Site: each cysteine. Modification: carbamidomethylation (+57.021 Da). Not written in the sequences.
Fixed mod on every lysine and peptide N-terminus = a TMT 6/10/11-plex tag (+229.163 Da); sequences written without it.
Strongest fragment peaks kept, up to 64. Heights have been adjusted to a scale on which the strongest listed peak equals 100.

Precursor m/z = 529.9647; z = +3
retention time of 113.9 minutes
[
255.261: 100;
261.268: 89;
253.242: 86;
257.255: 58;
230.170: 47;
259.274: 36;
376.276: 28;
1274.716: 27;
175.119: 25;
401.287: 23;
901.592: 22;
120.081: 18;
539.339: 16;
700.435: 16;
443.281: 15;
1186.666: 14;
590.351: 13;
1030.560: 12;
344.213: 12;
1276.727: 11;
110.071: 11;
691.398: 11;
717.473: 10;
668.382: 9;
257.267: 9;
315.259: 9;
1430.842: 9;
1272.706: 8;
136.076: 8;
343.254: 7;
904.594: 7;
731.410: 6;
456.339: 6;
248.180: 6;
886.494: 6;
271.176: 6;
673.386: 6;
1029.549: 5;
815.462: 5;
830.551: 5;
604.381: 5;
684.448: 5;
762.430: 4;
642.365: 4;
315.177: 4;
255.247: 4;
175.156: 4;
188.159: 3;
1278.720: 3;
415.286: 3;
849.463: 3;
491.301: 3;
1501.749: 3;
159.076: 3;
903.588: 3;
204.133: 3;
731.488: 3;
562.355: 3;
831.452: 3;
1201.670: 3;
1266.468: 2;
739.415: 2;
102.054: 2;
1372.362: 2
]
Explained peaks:
- E immonium, 102.054
- F immonium, 120.081
- Y immonium, 136.076
- tag ion, 230.170
- b1, 344.213
- y1, 376.276
- a2, 415.286
- b2, 443.281
- y2, 539.339
- a3, 562.355
- b3, 590.351
- y3, 668.382
- b4-H2O, 673.386
- b4, 691.398
- y4, 739.415
- b5, 762.430
- b6-H2O, 831.452
- b6, 849.463
Suggested sequence: NVFTASAEYK
P(correct): 0.99
Modified residues: only the fixed ones | Chemical formula: C67[13C]8H116N14[15N]2O21 | Monoisotopic mass: 1586.8710 Da | Error: +0.8 ppm | Cleavages seen: 9 of 9 | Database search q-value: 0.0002 | Protein's organism: Mytilus galloprovincialis | Precursor neutral mass: 1586.872 Da | Order not fixed by the main ion series: none

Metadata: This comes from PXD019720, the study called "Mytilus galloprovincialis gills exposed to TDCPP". Species: Mytilus galloprovincialis. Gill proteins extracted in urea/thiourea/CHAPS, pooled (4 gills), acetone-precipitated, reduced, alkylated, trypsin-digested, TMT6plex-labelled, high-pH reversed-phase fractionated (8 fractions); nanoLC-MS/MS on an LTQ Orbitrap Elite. The protease here was trypsin. The instrument was LTQ Orbitrap Elite.